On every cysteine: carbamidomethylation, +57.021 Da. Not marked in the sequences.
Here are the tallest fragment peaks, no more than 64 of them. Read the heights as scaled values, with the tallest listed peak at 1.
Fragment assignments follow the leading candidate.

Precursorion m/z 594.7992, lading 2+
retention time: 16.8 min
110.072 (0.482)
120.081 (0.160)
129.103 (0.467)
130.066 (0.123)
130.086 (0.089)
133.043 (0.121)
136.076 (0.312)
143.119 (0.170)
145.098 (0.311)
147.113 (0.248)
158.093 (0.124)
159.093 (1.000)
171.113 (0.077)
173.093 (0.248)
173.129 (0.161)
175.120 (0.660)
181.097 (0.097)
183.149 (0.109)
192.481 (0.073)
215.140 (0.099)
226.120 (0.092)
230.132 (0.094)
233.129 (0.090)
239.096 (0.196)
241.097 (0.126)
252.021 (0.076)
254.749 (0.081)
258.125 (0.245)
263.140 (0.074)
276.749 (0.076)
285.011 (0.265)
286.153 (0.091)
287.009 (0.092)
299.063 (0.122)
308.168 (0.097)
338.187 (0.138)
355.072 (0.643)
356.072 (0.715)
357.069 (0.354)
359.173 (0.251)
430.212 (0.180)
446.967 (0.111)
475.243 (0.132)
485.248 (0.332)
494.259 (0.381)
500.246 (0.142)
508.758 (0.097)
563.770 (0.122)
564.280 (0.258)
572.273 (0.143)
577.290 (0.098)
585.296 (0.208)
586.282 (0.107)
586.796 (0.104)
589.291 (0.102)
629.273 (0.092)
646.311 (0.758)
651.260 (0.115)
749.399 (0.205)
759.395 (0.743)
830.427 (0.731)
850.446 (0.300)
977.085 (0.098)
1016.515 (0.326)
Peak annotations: immonium W 159.093, y5 646.311, y6 759.395, y7 830.427, y1 175.120, immonium H 110.072, y8 1016.515, immonium Y 136.076, a2 145.098, b3 359.173, b2 173.093, int. AW 258.125, b4 430.212, int. LG-CO 143.119, y8-NH3²⁺ 500.246, y3 475.243, y1-NH3 158.093, prec-NH3²⁺ 586.282, y4 589.291, y8²⁺ 508.758, int. AW-CO 230.132, int. LG 171.113
Proposed peptide: TAWALGNYHR
Conf.: very strong
PTMs: none; Explained intensity: 49%; From protein: Leukocyte receptor cluster member 8 (LENG8, Q96PV6); Order not fixed by the main ion series: T1-A2, Y8-H9

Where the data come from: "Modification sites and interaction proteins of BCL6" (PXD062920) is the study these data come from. Organism: Homo sapiens. The study maps post-translational modification sites of the transcriptional repressor BCL6 and identifies its interacting proteins. BCL6 immunocomplexes were separated by gel, and the BCL6 band was excised and analysed by mass spectrometry. Recorded for this sample: material: BCL6 immunocomplex gel band; extract: BCL6 immunoprecipitation, in-gel trypsin digest; treatment: bait: BCL6. Enzyme: trypsin. Run on Orbitrap Fusion Lumos, fragmented with HCD.